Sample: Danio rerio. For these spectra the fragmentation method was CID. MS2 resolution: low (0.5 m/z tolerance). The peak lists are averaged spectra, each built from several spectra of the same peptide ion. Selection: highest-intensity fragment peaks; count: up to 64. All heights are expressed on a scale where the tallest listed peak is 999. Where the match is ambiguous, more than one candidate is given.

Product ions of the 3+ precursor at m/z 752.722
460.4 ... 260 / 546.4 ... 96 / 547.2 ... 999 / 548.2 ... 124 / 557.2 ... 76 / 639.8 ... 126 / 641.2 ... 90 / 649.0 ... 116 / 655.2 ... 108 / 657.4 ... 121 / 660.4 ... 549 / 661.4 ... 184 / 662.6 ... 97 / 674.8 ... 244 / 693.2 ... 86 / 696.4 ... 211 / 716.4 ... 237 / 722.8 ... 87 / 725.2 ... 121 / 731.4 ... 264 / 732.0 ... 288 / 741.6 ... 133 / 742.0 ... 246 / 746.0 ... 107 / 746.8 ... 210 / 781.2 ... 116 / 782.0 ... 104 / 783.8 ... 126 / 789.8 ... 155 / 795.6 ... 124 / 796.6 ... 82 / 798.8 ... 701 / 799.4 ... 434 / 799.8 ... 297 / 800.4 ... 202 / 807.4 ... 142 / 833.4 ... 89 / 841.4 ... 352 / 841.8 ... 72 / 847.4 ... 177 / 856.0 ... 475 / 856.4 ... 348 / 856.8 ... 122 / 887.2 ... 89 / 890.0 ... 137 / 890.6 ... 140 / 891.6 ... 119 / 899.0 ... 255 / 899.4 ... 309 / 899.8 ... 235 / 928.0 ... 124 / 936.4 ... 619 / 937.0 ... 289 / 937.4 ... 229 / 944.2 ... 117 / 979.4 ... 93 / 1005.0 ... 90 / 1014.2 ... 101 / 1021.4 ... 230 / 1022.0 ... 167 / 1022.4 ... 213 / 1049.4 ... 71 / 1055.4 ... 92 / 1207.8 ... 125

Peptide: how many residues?
The peptide has 22 residues.

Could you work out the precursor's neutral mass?
From (m/z − 1.00728) × 3 we get 2255.144 Da.

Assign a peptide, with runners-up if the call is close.
#1 DVGLPDVVINNAAGNFISPSEK | 0.99

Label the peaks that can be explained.
460.4 = y4, 547.2 = y5, 548.2 = y5 iso1, 639.8 = b13++, 660.4 = y6, 661.4 = y6 iso1, 674.8 = y13++, 696.4 = b7, 731.4 = y14++, 781.2 = y15++, 795.6 = b8, 796.6 = b8 iso1, 798.8 = b16++, 807.4 = y7, 899.4 = b18++, 936.4 = y18++, 1049.4 = y10, 1207.8 = b12